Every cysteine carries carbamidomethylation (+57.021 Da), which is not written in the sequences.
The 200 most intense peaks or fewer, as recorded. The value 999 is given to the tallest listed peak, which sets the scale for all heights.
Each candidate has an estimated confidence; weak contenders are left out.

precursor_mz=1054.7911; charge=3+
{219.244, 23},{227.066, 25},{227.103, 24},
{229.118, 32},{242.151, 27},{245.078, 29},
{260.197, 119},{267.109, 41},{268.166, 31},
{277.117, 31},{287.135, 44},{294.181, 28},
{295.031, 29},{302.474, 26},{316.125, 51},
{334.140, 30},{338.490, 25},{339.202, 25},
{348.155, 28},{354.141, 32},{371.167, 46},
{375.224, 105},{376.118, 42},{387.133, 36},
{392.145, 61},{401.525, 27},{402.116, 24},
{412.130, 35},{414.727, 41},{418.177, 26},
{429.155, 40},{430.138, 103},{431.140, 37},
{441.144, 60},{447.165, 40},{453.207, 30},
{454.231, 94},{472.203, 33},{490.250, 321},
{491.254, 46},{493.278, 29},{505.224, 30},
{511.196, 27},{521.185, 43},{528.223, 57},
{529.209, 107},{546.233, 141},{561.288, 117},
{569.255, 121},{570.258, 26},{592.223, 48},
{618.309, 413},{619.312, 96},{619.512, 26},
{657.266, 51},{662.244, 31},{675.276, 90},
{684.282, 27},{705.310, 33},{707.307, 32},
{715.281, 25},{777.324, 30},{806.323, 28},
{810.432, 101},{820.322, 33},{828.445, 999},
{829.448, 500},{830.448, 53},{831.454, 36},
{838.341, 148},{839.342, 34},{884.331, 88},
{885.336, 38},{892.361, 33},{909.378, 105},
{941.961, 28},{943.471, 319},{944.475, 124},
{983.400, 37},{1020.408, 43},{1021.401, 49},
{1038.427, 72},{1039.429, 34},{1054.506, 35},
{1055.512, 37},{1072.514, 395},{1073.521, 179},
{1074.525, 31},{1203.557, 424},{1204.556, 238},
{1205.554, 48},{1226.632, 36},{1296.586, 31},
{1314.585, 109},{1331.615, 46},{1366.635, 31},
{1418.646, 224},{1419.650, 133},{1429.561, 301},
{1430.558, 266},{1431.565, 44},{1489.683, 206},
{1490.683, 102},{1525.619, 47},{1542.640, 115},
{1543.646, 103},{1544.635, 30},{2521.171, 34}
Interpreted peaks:
mz,ion
227.07,ED-H2O internal
229.12,VE internal
242.15,LGA internal
245.08,ED internal
260.20,y2+
268.17,PLG internal
277.12,EF internal
287.14,ASQ internal
316.13,b4+
339.20,PLGA internal
348.16,AEF internal
375.22,y3+
376.12,MED internal
392.15,FED internal
414.73,y8++
418.18,MASQ internal
429.16,b5-H2O+
430.14,b5-NH3+
431.14,b5-NH3+ 13C
447.17,b5+
454.23,PLGAD internal
490.25,y4+
491.25,y4+ 13C
521.19,EFED internal
528.22,b6-H2O+
529.21,b6-NH3+
546.23,b6+
561.29,y5+
569.26,PLGADD internal
570.26,PLGADD internal 13C
618.31,y6+
619.31,y6+ 13C
657.27,b7-H2O+
675.28,b7+
810.43,y8-H2O+
820.32,b8-H2O+
828.45,y8+
829.45,y8+ 13C
830.45,y8+ 13C2
831.45,y8+ 13C3
838.34,b8+
839.34,b8+ 13C
909.38,b9+
943.47,y9+
944.48,y9+ 13C
1020.41,b10-H2O+
1021.40,b10-NH3+
1038.43,b10+
1039.43,b10+ 13C
1072.51,y10+
1073.52,y10+ 13C
1074.53,y10+ 13C2
1203.56,y11+
1204.56,y11+ 13C
1205.55,y11+ 13C2
1314.59,y12-NH3+
1331.62,y12+
1418.65,y13+
1419.65,y13+ 13C
1429.56,b13+
1430.56,b13+ 13C
1431.57,b13+ 13C2
1489.68,y14+
1490.68,y14+ 13C
1525.62,b14-NH3+
1542.64,b14+
1543.65,b14+ 13C
Match: SGNGMVEYAEFEDLMASQMEDPLGADDLK
ID confidence: firm
Modifications: none
Monoisotopic mass: 3161.3515 Da
Mass error: -0.0 ppm
Share of listed intensity explained: 86%
Bond coverage: 21 of 28
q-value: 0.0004
Protein match: EF-hand domain-containing protein (PLOB_00004413, A0ABN8QCI7)
Protein positions: 104-132
Protein's organism: Porites lobata
Observed mass: 3161.351 Da
Order not fixed by the main ion series: S1-G4, F11-D13, P22-L23, L28-K29

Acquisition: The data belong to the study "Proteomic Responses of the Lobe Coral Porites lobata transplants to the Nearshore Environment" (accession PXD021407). Organism: Porites lobata. Sample details: material: coral fragment; extract: host S9 post-mitochondrial protein fraction, tryptic digest. Protein digestion was performed with trypsin. Fragment spectra were generated by HCD and measured on Q Exactive.